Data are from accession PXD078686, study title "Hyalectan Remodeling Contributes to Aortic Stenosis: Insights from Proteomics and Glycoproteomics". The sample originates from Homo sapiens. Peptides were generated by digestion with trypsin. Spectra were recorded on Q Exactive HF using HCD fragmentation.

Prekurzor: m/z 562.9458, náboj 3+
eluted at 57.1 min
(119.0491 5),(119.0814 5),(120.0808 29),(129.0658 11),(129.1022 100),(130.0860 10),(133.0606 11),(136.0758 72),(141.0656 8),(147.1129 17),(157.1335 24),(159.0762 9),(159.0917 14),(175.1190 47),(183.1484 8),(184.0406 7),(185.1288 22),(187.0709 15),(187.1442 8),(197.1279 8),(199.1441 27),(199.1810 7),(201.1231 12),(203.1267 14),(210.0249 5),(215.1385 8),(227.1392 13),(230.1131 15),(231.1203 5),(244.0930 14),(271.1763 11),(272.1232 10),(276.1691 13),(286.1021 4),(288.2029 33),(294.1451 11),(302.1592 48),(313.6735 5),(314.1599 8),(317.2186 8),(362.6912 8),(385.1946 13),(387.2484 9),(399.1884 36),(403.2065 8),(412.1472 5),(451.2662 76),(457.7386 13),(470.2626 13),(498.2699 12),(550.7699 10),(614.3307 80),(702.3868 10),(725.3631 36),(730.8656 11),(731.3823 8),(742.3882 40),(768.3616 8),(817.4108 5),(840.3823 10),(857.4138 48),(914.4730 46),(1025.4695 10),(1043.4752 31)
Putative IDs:
1. KSNQERSNEC[Carbamidomethyl]LPPK (confidence 90%)
Modifications: carbamidomethylation on C10
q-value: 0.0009
Protein: Ataxin-1 (ATXN1, P54253)
Species: Homo sapiens
Precursor neutral mass: 1685.816 Da
Order not shown by the fragments: K1-E5, R6-S7, N8-E9, C10-P13
Matched peaks: 129.1022 y1-H2O, 130.0860 y1-NH3, 147.1129 y1, 227.1392 y2-NH3, 294.1451 b5^2+, 550.7699 y9^2+, 614.3307 y5, 725.3631 b6-H2O, 840.3823 y7-NH3, 857.4138 y7